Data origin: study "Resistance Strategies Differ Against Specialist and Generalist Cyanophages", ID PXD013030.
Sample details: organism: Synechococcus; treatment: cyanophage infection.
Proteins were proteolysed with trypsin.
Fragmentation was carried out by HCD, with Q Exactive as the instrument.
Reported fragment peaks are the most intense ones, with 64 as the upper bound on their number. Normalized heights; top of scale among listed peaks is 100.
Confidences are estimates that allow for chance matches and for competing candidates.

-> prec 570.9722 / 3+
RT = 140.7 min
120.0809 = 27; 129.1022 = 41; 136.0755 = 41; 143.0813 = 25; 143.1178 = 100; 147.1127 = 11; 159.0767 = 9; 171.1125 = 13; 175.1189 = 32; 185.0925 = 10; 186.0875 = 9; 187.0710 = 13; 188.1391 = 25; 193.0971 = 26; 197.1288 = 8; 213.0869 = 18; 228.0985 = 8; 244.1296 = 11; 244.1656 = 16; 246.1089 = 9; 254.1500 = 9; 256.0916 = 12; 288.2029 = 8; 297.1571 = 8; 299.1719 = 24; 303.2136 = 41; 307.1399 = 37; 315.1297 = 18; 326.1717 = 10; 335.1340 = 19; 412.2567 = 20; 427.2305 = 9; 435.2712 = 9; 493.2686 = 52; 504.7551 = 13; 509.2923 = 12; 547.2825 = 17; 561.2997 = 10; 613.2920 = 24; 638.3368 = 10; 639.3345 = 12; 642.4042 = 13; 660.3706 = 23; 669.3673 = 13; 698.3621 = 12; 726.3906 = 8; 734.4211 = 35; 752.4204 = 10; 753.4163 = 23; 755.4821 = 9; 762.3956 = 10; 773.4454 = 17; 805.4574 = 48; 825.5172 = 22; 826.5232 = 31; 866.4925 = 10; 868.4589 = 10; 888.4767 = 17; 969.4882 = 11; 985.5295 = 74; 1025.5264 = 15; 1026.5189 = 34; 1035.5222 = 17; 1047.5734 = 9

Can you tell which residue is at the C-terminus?
Arginine [R].

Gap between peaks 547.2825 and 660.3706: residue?
Subtraction gives 113.0881, which matches the residue mass of leucine or isoleucine (L/I) (113.0841).

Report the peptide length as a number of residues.
The peptide is 14 residues long.

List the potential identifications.
[+57.0215]-IQQGEIPDILEDKR, 0.90

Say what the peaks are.
175.1189 -> y1+; 303.2136 -> y2+; 547.2825 -> y4+; 660.3706 -> y5+; 773.4454 -> y6+; 888.4767 -> y7+; 985.5295 -> y8+; 493.2686 -> y8++; 171.1125 -> b1+; 299.1719 -> b2+; 427.2305 -> b3+; 613.2920 -> b5+; 698.3621 -> y12-NH3++; 143.1178 -> a1+; 315.1297 -> int QGE; 326.1717 -> int IPD

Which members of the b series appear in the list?
b1, b2, b3 and b5.

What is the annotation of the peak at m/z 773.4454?
Peak m/z 773.4454 -> y6+: the last 6 residues (ILEDKR), charge 1+.

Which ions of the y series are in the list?
y1, y2, y4, y5, y6, y7 and y8.

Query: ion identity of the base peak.
The peak at m/z 143.1178 is a1+: the first residue (I), charge 1+, minus CO.